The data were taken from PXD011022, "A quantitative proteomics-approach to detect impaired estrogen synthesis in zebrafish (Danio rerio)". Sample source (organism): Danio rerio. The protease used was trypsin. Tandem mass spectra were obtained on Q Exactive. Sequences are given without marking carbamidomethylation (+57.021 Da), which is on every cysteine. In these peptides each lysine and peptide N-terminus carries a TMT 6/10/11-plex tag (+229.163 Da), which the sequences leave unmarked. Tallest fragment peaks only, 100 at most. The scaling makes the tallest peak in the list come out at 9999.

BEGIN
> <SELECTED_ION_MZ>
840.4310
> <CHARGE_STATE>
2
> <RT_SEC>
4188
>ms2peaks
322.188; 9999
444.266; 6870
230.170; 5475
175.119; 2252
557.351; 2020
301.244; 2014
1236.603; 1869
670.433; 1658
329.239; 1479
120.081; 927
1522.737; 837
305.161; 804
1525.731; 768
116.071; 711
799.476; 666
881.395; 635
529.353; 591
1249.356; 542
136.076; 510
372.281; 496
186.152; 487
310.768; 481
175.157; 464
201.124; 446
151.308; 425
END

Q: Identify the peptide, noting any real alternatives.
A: VDILENQAMDFR 99%

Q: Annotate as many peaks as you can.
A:
immonium F 120.081
y1 175.119
intact tag 230.170
a1 301.244
y2-NH3 305.161
y2 322.188
b1 329.239
b2 444.266
a3 529.353
b3 557.351
b4 670.433
b5 799.476
y7 881.395
y10 1236.603

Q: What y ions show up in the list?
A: y1, y2, y7 and y10.

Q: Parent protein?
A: glutathione transferase (gstm.2, A8KBR8), residues 97 to 108; number of other genes with the same peptide: 2.

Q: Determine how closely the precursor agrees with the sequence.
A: The calculated m/z is 840.4348, so the error is -4.6 ppm.

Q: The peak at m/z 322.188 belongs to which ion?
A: Assignment for m/z 322.188: y2, i.e. the last 2 residues (FR), charge 1+.